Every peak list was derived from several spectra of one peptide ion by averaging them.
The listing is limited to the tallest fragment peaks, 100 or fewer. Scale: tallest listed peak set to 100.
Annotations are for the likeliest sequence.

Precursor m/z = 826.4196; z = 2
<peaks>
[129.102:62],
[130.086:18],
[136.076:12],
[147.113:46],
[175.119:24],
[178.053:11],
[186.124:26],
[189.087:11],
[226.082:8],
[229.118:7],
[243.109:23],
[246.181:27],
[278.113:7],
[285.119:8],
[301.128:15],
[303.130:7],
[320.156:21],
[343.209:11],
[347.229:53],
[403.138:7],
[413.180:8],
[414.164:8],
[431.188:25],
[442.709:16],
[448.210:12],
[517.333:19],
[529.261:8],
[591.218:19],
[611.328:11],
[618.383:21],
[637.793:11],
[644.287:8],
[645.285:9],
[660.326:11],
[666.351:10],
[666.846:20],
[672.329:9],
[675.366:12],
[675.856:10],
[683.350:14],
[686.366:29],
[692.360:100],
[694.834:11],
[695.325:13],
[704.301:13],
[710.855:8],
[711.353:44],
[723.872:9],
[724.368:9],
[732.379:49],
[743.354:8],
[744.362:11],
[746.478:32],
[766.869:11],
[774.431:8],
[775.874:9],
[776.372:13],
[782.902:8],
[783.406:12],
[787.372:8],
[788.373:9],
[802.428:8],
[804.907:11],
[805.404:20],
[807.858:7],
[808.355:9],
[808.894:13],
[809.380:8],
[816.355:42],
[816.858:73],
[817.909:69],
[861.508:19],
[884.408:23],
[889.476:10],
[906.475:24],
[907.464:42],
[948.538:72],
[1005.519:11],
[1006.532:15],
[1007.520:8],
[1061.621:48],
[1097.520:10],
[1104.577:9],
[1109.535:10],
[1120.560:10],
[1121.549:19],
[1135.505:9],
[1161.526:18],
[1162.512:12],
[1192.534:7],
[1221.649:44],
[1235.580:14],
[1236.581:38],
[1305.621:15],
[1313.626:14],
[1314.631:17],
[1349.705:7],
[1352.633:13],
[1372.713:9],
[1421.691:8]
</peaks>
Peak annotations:
m/z 129.102: y1-H2O
m/z 130.086: y1-NH3
m/z 147.113: y1
m/z 189.087: b2
m/z 243.109: int. NQ
m/z 246.181: y2
m/z 285.119: b3-H2O
m/z 303.130: b3
m/z 347.229: y3
m/z 403.138: int. NQC(cam)
m/z 413.180: b4-H2O
m/z 414.164: b4-NH3
m/z 431.188: b4
m/z 517.333: y5
m/z 591.218: b5
m/z 611.328: y11++
m/z 618.383: y6
m/z 666.351: y12-H2O++
m/z 666.846: y12-NH3++
m/z 675.366: y12++
m/z 675.856: y12++ 13C
m/z 694.834: b13-H2O++
m/z 695.325: b13-NH3++
m/z 704.301: b6
m/z 723.872: y13-NH3++
m/z 724.368: y13-NH3++ 13C
m/z 732.379: y13++
m/z 744.362: b14-H2O++
m/z 746.478: y7
m/z 782.902: y14++
m/z 783.406: y14++ 13C
m/z 817.909: prec-NH3++
m/z 861.508: y8
m/z 948.538: y9
m/z 1061.621: y10
m/z 1135.505: b10
m/z 1192.534: b11
m/z 1221.649: y11
m/z 1305.621: b12
m/z 1349.705: y12
Candidate peptides:
#1 STNQC(cam)LSDKTGITVK [99%]
Modified residues: carbamidomethylation on C5
Theoretical neutral mass: 1650.8247 Da
Cleavages seen: 14 of 14
Stretches of unproven order: none

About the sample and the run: organism=Escherichia coli. MS/MS fragmentation: HCD.